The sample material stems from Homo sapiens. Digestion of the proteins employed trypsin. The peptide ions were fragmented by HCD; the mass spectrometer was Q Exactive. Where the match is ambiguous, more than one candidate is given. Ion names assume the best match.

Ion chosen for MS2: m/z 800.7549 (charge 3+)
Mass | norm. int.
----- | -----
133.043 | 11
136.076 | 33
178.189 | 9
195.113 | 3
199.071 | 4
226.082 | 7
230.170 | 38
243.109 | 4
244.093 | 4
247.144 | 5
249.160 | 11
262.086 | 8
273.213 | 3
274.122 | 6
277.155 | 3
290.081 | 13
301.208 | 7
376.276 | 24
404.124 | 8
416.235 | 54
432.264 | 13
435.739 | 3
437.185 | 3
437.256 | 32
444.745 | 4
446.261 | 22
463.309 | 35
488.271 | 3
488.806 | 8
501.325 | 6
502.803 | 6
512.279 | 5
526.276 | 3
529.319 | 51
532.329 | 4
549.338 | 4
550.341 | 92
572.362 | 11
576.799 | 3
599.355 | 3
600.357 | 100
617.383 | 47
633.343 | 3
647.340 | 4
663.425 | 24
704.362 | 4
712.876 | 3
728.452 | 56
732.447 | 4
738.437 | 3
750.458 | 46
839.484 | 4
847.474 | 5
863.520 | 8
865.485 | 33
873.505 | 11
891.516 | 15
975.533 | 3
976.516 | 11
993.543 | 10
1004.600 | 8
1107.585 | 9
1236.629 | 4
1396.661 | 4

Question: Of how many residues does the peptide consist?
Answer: 17 residues.

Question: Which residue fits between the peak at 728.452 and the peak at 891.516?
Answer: The difference is 163.064, which corresponds to tyrosine (Y), residue mass 163.063.

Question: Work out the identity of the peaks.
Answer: 376.276 = y1 +K(tmt), 463.309 = y2 +S, 550.341 = y3 +S, 663.425 = y4 +I, 750.458 = y5 +S, 865.485 = y6 +D, 993.543 = y7 +Q, 1107.585 = y8 +N, 1236.629 = y9 +E, 1396.661 = y10 +C(cam), 728.452 = b5, 891.516 = b6 +Y, 446.261 = b6(2+), 1004.600 = b7 +I, 502.803 = b7(2+), 647.340 = b9(2+) +C(cam)E, 704.362 = b10(2+) +N, 532.329 = y3-H2O, 732.447 = y5-H2O, 847.474 = y6-H2O, 975.533 = y7-H2O, 976.516 = y7-NH3, 488.271 = y7-H2O(2+), 873.505 = b6-H2O, 437.256 = b6-H2O(2+), 863.520 = a6, 226.082 = internal-EN-H2O, 243.109 = internal-NQ, 244.093 = internal-EN, 249.160 = internal-YI-CO, 262.086 = internal-C(cam)E-CO, 274.122 = internal-IC(cam), 277.155 = internal-YI, 290.081 = internal-C(cam)E, 404.124 = internal-C(cam)EN, 437.185 = internal-YIC(cam), 133.043 = C(cam) immonium, 136.076 = Y immonium, 230.170 = cleaved tag

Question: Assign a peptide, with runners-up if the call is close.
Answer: ADLAK(tmt)YIC(cam)ENQDSISSK(tmt), 0.99